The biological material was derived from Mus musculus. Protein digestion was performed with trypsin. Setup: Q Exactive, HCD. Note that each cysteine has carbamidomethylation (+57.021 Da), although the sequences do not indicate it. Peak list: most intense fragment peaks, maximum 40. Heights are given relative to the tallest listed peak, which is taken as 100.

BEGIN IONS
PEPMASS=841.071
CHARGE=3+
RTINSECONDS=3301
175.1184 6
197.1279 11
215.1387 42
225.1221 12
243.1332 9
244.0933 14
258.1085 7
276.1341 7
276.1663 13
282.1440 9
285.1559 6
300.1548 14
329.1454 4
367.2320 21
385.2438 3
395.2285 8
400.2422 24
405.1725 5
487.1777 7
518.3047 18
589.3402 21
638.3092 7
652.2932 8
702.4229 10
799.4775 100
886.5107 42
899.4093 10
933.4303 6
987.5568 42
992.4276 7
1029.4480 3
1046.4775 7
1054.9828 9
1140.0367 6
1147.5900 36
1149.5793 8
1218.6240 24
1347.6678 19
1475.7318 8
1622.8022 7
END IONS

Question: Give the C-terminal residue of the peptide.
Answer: Arginine, symbol R.

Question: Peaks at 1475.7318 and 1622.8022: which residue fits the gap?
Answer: They sit 147.0704 apart, and that matches phenylalanine (F) (residue mass 147.0684).

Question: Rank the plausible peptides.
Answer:
1) EIGINEDQFQEACTSPLAK(gg)TR [very high, 99%]

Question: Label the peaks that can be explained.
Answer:
175.1184,y1
215.1387,a2
225.1221,b2-H2O
243.1332,b2
244.0933,int(NE)
258.1085,int(QE)
276.1341,int(QF)
276.1663,y2
282.1440,b3-H2O
285.1559,int(GIN)
300.1548,b3
329.1454,int(QEA)
395.2285,b4-H2O
400.2422,y6 2+
487.1777,int(NEDQ)
518.3047,y3
589.3402,y4
638.3092,b6-H2O
702.4229,y5
799.4775,y6
886.5107,y7
899.4093,b8
987.5568,y8
1029.4480,b9-NH3
1046.4775,b9
1054.9828,y17 2+
1140.0367,y19 2+
1147.5900,y9
1218.6240,y10
1347.6678,y11
1475.7318,y12
1622.8022,y13